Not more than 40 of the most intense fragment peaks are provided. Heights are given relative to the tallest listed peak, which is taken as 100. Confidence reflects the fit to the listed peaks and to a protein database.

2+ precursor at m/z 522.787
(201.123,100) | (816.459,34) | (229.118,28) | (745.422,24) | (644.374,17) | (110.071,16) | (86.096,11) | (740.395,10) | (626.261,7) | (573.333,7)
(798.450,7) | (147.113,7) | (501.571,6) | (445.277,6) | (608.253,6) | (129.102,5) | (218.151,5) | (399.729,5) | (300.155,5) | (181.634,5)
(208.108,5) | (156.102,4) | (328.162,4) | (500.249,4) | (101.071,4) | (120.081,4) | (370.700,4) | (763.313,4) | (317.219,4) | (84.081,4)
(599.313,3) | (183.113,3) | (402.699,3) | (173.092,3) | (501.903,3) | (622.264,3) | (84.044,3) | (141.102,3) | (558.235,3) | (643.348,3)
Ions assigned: 84.044 -> immonium Q-NH3, 84.081 -> immonium K-NH3, 86.096 -> immonium L/I, 101.071 -> immonium Q, 129.102 -> y1-H2O, 147.113 -> y1, 173.092 -> internal-AT, 201.123 -> a2, 218.151 -> y2, 229.118 -> b2, 300.155 -> b3, 317.219 -> y3, 328.162 -> internal-AQQ, 399.729 -> y8-H2O++, 445.277 -> y4, 573.333 -> y5, 644.374 -> y6, 745.422 -> y7, 798.450 -> y8-H2O, 816.459 -> y8
Candidate: DIATAQQVAK
Assignment confidence: confident, 99%
Modified residues: none
Theoretical neutral mass: 1043.5611 Da
Intensity explained: 74%

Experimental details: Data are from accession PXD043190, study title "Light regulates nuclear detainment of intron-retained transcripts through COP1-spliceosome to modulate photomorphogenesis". This one is from Arabidopsis thaliana. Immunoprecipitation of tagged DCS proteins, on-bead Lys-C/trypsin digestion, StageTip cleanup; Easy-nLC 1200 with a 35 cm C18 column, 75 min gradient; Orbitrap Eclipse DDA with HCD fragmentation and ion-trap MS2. Sample conditions: genotype: DCS3 overexpression (HA tag); treatment: immunoprecipitation bait DCS3 (HA tag). The protease here was trypsin. The technique used to fragment the peptides was HCD.